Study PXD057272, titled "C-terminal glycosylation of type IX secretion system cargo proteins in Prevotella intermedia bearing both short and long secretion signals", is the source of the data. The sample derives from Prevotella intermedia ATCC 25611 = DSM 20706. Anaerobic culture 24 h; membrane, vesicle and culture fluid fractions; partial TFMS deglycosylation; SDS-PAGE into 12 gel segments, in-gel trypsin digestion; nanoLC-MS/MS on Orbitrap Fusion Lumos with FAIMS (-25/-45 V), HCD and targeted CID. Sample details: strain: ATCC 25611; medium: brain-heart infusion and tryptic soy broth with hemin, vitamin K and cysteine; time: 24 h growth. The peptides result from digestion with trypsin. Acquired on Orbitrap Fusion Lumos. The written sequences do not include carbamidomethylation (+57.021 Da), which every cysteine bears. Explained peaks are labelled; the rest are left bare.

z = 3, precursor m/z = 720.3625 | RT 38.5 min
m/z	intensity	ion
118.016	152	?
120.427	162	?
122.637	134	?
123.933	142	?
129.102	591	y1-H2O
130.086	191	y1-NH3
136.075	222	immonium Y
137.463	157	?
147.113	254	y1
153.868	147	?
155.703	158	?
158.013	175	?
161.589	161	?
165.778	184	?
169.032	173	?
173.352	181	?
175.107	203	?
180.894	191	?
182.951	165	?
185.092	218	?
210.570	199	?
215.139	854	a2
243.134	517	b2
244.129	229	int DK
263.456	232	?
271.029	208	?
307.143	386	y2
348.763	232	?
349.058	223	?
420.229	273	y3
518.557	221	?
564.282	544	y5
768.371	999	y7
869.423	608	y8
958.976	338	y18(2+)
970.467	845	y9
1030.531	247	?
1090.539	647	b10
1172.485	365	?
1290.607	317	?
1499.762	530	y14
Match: IESSDKPIYGVTTGFGSLCK
Certainty: almost certain
Runners-up: nothing close
Modified residues: only the fixed ones
Chemical formula: C95H151N23O32S
Explained intensity: 62%
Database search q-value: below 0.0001
Measured neutral mass: 2158.066 Da